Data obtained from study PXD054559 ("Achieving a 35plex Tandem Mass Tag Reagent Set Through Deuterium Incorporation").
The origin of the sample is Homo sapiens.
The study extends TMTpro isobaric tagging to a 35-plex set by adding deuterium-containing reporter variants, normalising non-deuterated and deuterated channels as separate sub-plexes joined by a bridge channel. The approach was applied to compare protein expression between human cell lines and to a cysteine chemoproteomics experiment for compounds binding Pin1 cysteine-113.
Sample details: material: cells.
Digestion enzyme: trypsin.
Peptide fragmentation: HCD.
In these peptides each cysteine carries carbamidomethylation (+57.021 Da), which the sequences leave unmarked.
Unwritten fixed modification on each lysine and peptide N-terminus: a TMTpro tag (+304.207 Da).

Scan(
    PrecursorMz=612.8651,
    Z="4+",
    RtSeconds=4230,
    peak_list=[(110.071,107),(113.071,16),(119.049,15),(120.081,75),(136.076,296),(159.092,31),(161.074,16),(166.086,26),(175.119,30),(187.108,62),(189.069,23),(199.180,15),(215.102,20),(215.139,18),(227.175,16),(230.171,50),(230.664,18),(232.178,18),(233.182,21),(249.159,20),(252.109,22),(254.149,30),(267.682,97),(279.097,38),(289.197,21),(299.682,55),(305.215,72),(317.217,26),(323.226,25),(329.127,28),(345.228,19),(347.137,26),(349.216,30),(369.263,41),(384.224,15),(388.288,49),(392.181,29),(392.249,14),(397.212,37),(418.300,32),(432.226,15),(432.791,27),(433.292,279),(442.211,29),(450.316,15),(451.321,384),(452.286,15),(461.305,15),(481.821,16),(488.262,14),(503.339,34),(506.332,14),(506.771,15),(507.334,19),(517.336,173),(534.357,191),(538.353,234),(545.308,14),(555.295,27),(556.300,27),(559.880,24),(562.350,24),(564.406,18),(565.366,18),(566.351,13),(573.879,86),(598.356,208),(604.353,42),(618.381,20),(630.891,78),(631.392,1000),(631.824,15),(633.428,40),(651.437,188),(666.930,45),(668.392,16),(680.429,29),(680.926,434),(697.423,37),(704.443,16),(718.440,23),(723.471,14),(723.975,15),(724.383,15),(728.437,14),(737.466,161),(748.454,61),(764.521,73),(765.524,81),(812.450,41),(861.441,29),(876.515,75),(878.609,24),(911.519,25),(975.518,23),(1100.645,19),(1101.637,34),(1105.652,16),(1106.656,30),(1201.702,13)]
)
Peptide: KQPALDVLYDVM(ox)K
Confidence: 99%
Formula: C93[13C]21H189N19[15N]6O30S
Matched intensity: 64%
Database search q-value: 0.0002
Source protein: Eukaryotic translation initiation factor 3 subunit A (EIF3A, Q14152)
Protein positions: 24-36
Taxon: Homo sapiens
Measured neutral mass: 2447.431 Da
Matched peaks:
mz,ion
136.08,immonium Y
187.11,internal DV-28
215.10,internal DV
267.68,y2-64^2+
279.10,internal YD
299.68,y2^2+
305.22,tag ion
317.22,y3-64^2+
349.22,y3^2+
369.26,b1^2+
392.18,internal LYD
433.29,b2^2+
451.32,y1
481.82,b3^2+
488.26,y5^2+
517.34,b4^2+
534.36,y2-64
565.37,b5-17^2+
573.88,b5^2+
598.36,y2
631.39,b6^2+
633.43,y3-64
680.93,b7^2+
697.42,y3
737.47,b8^2+
748.45,y4-64
812.45,y4
876.52,b10^2+
911.52,y5-64
975.52,y5